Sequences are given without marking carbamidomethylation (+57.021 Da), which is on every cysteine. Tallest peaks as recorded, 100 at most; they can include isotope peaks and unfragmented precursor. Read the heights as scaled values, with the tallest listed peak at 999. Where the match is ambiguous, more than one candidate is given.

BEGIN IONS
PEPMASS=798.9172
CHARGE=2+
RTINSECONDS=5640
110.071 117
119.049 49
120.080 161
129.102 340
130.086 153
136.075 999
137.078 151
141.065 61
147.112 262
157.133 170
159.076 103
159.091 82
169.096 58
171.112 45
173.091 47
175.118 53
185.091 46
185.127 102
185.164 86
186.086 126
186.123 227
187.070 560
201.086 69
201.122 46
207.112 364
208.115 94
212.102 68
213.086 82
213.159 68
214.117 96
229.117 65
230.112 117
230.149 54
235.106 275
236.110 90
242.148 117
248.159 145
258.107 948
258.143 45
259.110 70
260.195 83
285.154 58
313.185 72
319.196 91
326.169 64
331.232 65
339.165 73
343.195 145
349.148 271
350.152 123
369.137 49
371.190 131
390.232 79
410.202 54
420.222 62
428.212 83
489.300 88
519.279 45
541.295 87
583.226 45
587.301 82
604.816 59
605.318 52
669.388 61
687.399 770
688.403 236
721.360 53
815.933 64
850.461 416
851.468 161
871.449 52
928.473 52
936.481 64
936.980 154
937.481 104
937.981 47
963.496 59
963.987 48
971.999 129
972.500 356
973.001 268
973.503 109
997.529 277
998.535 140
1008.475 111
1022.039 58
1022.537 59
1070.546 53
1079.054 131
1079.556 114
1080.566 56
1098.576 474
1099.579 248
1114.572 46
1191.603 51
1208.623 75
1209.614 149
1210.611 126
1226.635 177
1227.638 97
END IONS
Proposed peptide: GEALQTFYPTGTALK
Reliability: very high, 99%
Mods: none
Calculated mass: 1595.8195 Da
Intensity explained: 60%
Bonds covered: 11 of 14
From protein: Apoptotic protease-activating factor 1 (APAF1, A0A671VQ00)
Residues: 1198-1212
Neutral mass: 1595.820 Da
Residues the ladder does not order: G1-E2, P9-T10, G11-T12
Marked peaks:
  147.112 y1
  260.195 y2
  331.232 y3
  489.300 y5
  687.399 y7
  850.461 y8
  997.529 y9
  1098.576 y10
  1226.635 y11
  187.070 b2
  258.107 b3
  371.190 b4
  129.102 y1-18
  130.086 y1-17
  669.388 y7-18
  1208.623 y11-18
  1209.614 y11-17
  604.816 y11-18^2
  159.076 a2
  230.112 a3
  343.195 a4
  157.133 int. AL-28
  173.091 int. TA
  185.127 int. AL
  201.086 int. EA
  242.148 int. LQ
  313.185 int. ALQ
  428.212 int. PTGTA
  541.295 int. PTGTAL
  120.080 imm F
  136.075 imm Y
  137.078 imm Y 13C
  259.110 b3 13C
  605.318 y11-18^2 13C
  688.403 y7 13C
  851.468 y8 13C
  998.535 y9 13C
  1099.579 y10 13C
  1210.611 y11-17 13C
  1227.638 y11 13C

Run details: Species of origin: Sparus aurata. Recorded for this sample: material: skin mucus; treatment: hypoxia. Proteolysis was carried out with trypsin. MS/MS acquired on Q Exactive.